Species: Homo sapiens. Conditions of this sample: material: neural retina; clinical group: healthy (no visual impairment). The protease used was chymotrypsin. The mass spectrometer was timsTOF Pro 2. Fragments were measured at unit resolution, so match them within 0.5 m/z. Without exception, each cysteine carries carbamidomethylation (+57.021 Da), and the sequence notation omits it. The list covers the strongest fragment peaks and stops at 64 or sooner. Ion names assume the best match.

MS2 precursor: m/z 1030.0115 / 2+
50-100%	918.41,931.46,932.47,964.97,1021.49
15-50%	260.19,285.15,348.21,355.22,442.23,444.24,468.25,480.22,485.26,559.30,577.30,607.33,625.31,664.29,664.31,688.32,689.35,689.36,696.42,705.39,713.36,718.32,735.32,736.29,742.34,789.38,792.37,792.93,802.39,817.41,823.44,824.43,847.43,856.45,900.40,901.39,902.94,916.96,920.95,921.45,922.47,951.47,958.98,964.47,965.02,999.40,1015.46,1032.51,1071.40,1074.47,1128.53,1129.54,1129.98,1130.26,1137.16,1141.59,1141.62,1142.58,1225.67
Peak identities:
mz,ion
348.21,y3 +ESL
577.30,y5 +TQ
705.39,y6 +K
931.46,y8 +PE
1141.59,y10 +PL
958.98,y18(2+)
688.32,b8
789.38,b9 +T
918.41,b10 +E
1015.46,b11 +P
1128.53,b12 +L
1225.67,b13 +P
920.95,b18(2+)
817.41,y7-17
468.25,b6-18
900.40,b10-18
901.39,b10-17
559.30,a7 or y5-18
1021.49,p-18(2+)
1129.54,b12 13C
Putative peptide: AANASATTTEPLPEKTQESL
Probability correct: 99%
PTMs: none
Molecular formula: C86H143N23O35
Precursor mass error: -1.6 ppm
Matched intensity: 38%
Backbone bonds with an ion: 11 of 19
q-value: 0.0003
Observed mass: 2058.008 Da
Peptide ends: one end was not made by the enzyme